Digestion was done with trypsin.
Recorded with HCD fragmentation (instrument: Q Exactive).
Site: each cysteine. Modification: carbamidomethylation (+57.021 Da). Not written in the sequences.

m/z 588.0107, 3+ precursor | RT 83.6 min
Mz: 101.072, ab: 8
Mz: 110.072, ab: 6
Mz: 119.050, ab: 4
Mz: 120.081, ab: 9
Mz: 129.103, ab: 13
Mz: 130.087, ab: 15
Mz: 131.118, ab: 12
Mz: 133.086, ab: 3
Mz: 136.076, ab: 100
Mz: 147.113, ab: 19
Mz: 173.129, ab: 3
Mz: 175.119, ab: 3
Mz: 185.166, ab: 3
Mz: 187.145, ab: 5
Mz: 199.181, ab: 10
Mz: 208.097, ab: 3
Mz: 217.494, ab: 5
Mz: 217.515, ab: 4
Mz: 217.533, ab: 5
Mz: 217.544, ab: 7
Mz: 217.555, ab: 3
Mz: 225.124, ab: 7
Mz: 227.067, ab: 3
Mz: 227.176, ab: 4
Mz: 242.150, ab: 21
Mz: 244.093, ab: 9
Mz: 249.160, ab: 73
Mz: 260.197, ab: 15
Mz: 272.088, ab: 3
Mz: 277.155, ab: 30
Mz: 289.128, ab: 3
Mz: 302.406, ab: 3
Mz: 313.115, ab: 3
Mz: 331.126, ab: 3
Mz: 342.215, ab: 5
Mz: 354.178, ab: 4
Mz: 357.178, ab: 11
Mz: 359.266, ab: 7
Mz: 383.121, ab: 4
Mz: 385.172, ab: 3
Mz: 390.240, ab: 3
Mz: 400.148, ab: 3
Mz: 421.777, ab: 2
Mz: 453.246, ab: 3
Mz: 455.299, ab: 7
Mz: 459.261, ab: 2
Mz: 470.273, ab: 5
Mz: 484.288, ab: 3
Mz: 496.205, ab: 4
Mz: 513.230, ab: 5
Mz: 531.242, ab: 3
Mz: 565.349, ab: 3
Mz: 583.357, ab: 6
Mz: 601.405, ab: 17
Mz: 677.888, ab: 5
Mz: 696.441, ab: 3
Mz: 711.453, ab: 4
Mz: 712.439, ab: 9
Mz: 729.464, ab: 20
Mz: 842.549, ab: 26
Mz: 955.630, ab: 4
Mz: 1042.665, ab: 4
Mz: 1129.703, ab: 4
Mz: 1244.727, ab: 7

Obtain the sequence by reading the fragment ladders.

Converting the precursor at m/z 588.0107 (3+) to neutral mass gives 1761.010 Da.

y ladder, read from the C-terminal end, beginning with water plus a proton (19.018):
y1 147.113: +128.095 = K
y2 260.197: +113.084 = L/I
y3 359.266: +99.069 = V
y ion 601.405: +242.139 = a gap consistent with E + L/I, or K + N
y ion 729.464: +128.059 = Q
y ion 842.549: +113.085 = L/I
y ion 955.630: +113.081 = L/I
y ion 1042.665: +87.035 = S
y ion 1129.703: +87.038 = S
y ion 1244.727: +115.024 = D
Step from the final y ion to the whole peptide (MH+): 517.29 = an unassigned stretch

b ions, from the N-terminus, starting at a proton (1.007):
b2 277.155: +276.148 = a gap consistent with L/I + Y
b3 390.240: +113.085 = L/I

Between the cleavages of b 390.240 and y 1244.727, by the precursor mass: 128.06 = Q

Result: <276.148>LQDSSLLQ<242.139>VLK, incomplete where a mass is shown. L stands for leucine or isoleucine, which have the same mass.

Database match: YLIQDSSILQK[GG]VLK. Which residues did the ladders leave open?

Gap 276.148 -> YL (276.147)
Gap 242.139 -> K[GG] (242.138)
The peptide's calculated mass is 1761.004 Da.

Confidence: 0.99
Explained peaks:
  147.113 y1
  260.197 y2
  359.266 y3
  601.405 y4
  729.464 y5
  842.549 y6
  421.777 y6++
  955.630 y7
  1042.665 y8
  1129.703 y9
  565.349 y9++
  1244.727 y10
  277.155 b2
  390.240 b3
  129.103 y1-H2O
  130.087 y1-NH3
  712.439 y5-NH3
  677.888 y11-H2O++
  249.160 a2
  199.181 internal LI-CO
  227.176 internal LI
  242.150 internal IQ
  244.093 internal QD
  313.115 internal QDS-H2O
  331.126 internal QDS
  342.215 internal K[GG]V
  357.178 internal IQD
  455.299 internal K[GG]VL
  470.273 internal QK[GG]V
  484.288 internal LQK[GG]
  583.357 internal LQK[GG]V
  101.072 immonium Q
  136.076 immonium Y